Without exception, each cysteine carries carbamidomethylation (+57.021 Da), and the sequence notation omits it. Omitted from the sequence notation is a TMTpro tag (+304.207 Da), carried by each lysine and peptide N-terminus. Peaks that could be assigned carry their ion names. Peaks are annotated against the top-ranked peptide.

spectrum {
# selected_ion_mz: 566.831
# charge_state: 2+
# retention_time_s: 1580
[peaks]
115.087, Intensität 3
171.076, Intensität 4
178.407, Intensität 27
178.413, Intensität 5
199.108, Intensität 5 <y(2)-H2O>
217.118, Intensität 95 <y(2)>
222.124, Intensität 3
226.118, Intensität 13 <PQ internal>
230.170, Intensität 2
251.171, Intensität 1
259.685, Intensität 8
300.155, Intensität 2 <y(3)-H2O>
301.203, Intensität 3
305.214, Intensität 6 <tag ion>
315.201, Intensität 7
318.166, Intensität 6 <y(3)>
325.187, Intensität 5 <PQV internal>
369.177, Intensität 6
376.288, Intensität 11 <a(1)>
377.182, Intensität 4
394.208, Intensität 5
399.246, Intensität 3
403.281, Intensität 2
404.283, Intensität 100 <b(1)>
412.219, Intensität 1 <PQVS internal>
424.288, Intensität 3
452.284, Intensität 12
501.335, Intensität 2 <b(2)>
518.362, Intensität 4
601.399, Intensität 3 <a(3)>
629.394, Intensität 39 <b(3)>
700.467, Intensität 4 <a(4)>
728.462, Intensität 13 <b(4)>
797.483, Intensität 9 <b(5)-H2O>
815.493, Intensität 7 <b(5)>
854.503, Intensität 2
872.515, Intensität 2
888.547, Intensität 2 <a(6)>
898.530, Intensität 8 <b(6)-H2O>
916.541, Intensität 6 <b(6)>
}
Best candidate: VPQVSTPT (confidence 99%)
PTMs: only the fixed ones
Molecular formula: C44[13C]7H86N10[15N]2O16
Share of listed intensity explained: 76%
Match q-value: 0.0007
Neutral mass: 1131.647 Da
Cleavage: one end was not made by the enzyme
Stretches of unproven order: P7-T8

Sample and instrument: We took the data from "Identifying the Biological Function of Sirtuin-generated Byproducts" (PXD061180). This sample is of Homo sapiens origin. The sample: strain: HCT116; material: cell lysate; extract: soluble fraction after 48-58 °C heat gradient; multiplexed treatments: water control, O-acetyl-ADP-ribose, ADP-ribose, nicotinamide, NAD, AMP (1 mM each). Proteolysis: trypsin. Instrument: Orbitrap Fusion Lumos, HCD.